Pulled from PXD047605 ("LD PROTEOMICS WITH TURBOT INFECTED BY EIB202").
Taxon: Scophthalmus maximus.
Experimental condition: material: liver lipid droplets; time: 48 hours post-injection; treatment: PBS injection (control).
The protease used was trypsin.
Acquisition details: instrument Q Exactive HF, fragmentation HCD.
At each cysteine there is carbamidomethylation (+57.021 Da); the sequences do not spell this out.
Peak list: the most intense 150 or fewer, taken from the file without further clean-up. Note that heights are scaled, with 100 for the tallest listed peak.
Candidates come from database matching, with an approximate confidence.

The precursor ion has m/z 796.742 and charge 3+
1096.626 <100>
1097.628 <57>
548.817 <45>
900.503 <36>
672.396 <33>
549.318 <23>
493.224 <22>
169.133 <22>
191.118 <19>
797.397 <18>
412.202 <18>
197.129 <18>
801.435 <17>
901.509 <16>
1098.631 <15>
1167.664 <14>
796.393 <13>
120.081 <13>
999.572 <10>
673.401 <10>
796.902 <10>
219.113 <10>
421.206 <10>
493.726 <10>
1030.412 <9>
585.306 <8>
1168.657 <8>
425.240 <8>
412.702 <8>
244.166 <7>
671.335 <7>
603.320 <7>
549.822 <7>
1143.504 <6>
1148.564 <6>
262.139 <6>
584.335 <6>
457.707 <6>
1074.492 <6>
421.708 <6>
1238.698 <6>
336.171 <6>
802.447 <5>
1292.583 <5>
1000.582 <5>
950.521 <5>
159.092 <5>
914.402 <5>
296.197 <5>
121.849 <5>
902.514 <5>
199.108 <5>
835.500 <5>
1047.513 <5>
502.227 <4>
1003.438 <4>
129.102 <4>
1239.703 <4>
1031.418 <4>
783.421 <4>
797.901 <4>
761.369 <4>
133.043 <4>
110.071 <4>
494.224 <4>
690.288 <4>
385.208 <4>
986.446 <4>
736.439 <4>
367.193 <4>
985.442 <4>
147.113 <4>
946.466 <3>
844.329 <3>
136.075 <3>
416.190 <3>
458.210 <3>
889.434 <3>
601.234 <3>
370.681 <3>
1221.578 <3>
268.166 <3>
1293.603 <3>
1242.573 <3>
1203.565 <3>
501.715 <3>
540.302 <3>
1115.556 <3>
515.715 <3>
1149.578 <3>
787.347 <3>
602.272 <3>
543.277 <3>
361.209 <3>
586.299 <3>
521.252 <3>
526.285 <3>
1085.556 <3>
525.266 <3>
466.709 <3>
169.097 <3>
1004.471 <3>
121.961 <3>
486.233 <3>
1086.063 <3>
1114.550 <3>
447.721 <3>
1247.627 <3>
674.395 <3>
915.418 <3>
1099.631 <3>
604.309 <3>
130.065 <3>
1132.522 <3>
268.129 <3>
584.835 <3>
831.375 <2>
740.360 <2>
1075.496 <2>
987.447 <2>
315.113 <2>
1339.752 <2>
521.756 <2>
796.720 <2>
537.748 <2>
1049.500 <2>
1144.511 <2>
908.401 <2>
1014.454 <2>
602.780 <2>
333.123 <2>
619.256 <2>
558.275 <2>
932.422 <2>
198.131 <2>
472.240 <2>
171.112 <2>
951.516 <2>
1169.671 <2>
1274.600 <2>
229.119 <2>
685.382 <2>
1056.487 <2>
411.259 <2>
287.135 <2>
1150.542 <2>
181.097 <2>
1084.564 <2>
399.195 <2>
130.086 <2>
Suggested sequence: AFPTSVSAQCTAAPVVEPTLVDK - very strong, 99%
Share of listed intensity explained: 60% | Bond coverage: 14 of 22 | Neutral mass: 2387.204 Da
Peaks accounted for: imm F (120.081) | y1-H2O (129.102) | y1-NH3 (130.086) | imm C(cam) (133.043) | y1 (147.113) | AP internal (169.097) | PV-CO internal (169.133) | PT-CO internal (171.112) | PT-H2O internal (181.097) | a2 (191.118) | PV internal (197.129) | PV internal 13C (198.131) | PT internal (199.108) | b2 (219.113) | VE internal (229.119) | y2 (262.139) | APV internal (268.166) | SAQ internal (287.135) | PVV internal (296.197) | CTA-H2O internal (315.113) | CTA internal (333.123) | y3 (361.209) | PTSV internal (385.208) | PTLV internal (411.259) | PVVE internal (425.240) | PTSVS internal (472.240) | b5-H2O (486.233) | PTLVD internal (526.285) | y10-NH3(2+) (540.302) | PTSVSA internal (543.277) | y10(2+) (548.817) | y10(2+) 13C (549.318) | y10(2+) 13C2 (549.822) | y11(2+) (584.335) | y11(2+) 13C (584.835) | b6-H2O (585.306) | b6 (603.320) | y6 (672.396) | y6 13C (673.401) | y7-H2O (783.421) | y7 (801.435) | b9 (889.434) | y8 (900.503) | y8 13C (901.509) | y8 13C2 (902.514) | y9 (999.572) | y9 13C (1000.582) | y21(2+) (1085.556) | y21(2+) 13C (1086.063) | y10 (1096.626) | y10 13C (1097.628) | y10 13C2 (1098.631) | y10 13C3 (1099.631) | y11 (1167.664) | y12 (1238.698) | y12 13C (1239.703) | y13 (1339.752)